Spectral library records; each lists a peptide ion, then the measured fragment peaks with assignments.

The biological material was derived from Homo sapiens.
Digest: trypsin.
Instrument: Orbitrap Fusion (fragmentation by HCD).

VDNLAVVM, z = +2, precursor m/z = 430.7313
133.0316; 412
143.1180; 30
150.0584; 999 [y1]
171.1488; 124
173.4236; 70
185.1286; 39 [int LA]
195.2161; 29
200.1385; 62 [int NL-CO]
215.1014; 109 [b2]
228.1335; 180 [int NL]
230.0775; 202 [int DN]
239.1740; 35
249.1263; 178 [y2]
270.1820; 51 [int AVV]
299.1707; 188 [int NLA]
329.1454; 347 [b3]
343.1611; 421 [int DNL]
355.1624; 47
360.0295; 52
369.1760; 164
371.1459; 35
383.1929; 63
397.1685; 370
414.1919; 446
442.2321; 185 [b4]
468.2436; 198
485.2712; 132 [a5]
496.2375; 260 [b5-NH3]
513.2668; 316 [b5]
567.3123; 51
595.3161; 49 [b6-NH3]
612.3405; 46 [b6]
Confidence in the match: confident, 99%

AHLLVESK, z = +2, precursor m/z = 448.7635
124.2863; 42
129.1019; 480 [y1-H2O]
130.0860; 159 [y1-NH3]
136.0865; 93
141.4045; 48
147.1123; 156 [y1]
166.0608; 185
173.4258; 190
175.1183; 204
181.1084; 387 [a2]
185.1650; 66
192.0769; 380
197.1281; 56
199.1808; 79 [int LL-CO]
209.1033; 999 [b2]
215.1377; 161
216.1337; 175 [y2-H2O]
223.1558; 65 [int HL-CO]
227.1752; 226 [int LL]
229.1190; 50 [int VE]
234.1447; 620 [y2]
251.1499; 85 [int HL]
253.0931; 83
290.3969; 49
322.1869; 608 [b3]
326.2418; 144 [int LLV]
343.0144; 55
345.1768; 259 [y3-H2O]
361.0273; 86
362.0266; 228
363.1876; 239 [y3]
413.2412; 194 [y7++]
435.2723; 94 [b4]
462.2553; 186 [y4]
526.3076; 82
532.2873; 248
575.3412; 279 [y5]
637.3442; 55
645.3698; 265 [b6-H2O]
655.3531; 213
670.4125; 58 [y6-H2O]
688.4188; 404 [y6]
760.4029; 153
Confidence in the match: confident, 99%

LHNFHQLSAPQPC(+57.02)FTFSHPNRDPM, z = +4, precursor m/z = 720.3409
166.0618; 46
198.1235; 126 [int PQ-CO]
226.1189; 410 [int PQ]
234.1239; 109
247.1107; 108 [y2]
251.1498; 266 [b2]
258.0907; 169 [int PC(+57.02)]
332.6521; 57
333.6776; 106
389.1949; 446 [b6++]
399.1768; 49 [int HNF]
431.7375; 106
445.7316; 57 [b7++]
468.2289; 44
480.2467; 255 [b8-H2O++]
483.2318; 55 [int PNRD]
488.1974; 55
489.2501; 107 [b8++]
512.2672; 79 [b4]
515.7628; 232 [b9-H2O++]
524.7655; 97 [b9++]
525.2727; 106
527.2348; 60 [int NFHQ]
535.9023; 115 [y13+++]
536.2383; 192 [int HNFH]
536.5621; 42
621.3235; 48 [a5]
635.2635; 53
649.3207; 208 [b5]
674.8101; 99 [y11++]
680.2966; 213
729.3345; 980 [y6]
731.3318; 60
754.8215; 128 [y12++]
777.3745; 250 [b6]
794.8522; 111
803.3486; 999 [y13++]
849.3719; 57 [y7-NH3]
850.3693; 104
858.8681; 159 [y14-NH3++]
859.3568; 173
866.3921; 164 [y7]
877.3645; 114
890.4651; 134 [b7]
898.3930; 139
915.9025; 113 [y15++]
916.4077; 225 [y15++ isotope]
917.4420; 46
951.9268; 57
953.4220; 231 [y8]
955.4269; 47
959.4847; 96 [b8-H2O]
960.4767; 104 [b8-NH3]
977.4852; 106 [b8]
1030.5200; 233 [b9-H2O]
1048.5361; 211 [b9]
1100.4900; 130 [y9]
1201.5439; 156 [y10]
1348.6084; 190 [y11]
1349.5806; 50
1359.5844; 121
1605.7117; 203 [y13]
1606.7186; 242 [y13 isotope]
1607.7020; 149
Confidence in the match: confident, 99%

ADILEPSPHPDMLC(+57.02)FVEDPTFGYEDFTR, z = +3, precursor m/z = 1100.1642
120.0808; 85 [immonium F]
175.1193; 33 [y1]
199.1077; 37 [int PT]
199.1806; 32 [int IL-CO]
207.1239; 33 [int PH-CO]
215.1392; 31 [int LE-CO]
219.1488; 39
227.1758; 38 [int IL]
229.1188; 32 [int DI]
235.1182; 50 [int PH]
243.1344; 86 [int LE]
296.1242; 32
300.1559; 286 [b3]
316.1149; 49
385.2465; 36 [a4]
391.2081; 35
413.2404; 99 [b4]
419.2029; 94 [int PSPH]
423.2348; 182 [y3]
429.1979; 123
502.2415; 32
514.2907; 58 [a5]
538.2625; 105 [y4]
542.2834; 92 [b5]
616.7833; 96 [y10++]
667.3068; 95 [y5]
830.3687; 117 [y6]
875.4077; 67
887.3896; 431 [y7]
945.4370; 35
960.4760; 32 [b9]
986.4506; 33
1007.4522; 39
1034.4596; 241 [y8]
1035.4531; 270
1091.4972; 30
1107.4434; 30
1117.5239; 32
1135.5022; 144 [y9]
1146.4863; 31
1154.5161; 34
1182.5051; 77
1214.5487; 65 [y10-H2O]
1215.5374; 55 [y10-NH3]
1232.5583; 999 [y10]
1281.5688; 66
1288.0420; 38
1341.5546; 35
1342.5658; 38
1347.5847; 173 [y11]
1370.5929; 38 [y23-NH3++]
1379.1088; 56 [y23++]
1379.6129; 136 [y23++ isotope]
1410.6191; 61
1411.6301; 64
1416.6909; 33 [b13]
1435.1196; 33 [y24-NH3++]
1458.6002; 30
1476.6350; 169 [y12]
1525.6477; 123
1575.7065; 47 [y13]
1576.7202; 67 [b14]
1723.7573; 40
1724.7831; 34
Confidence in the match: confident, 99%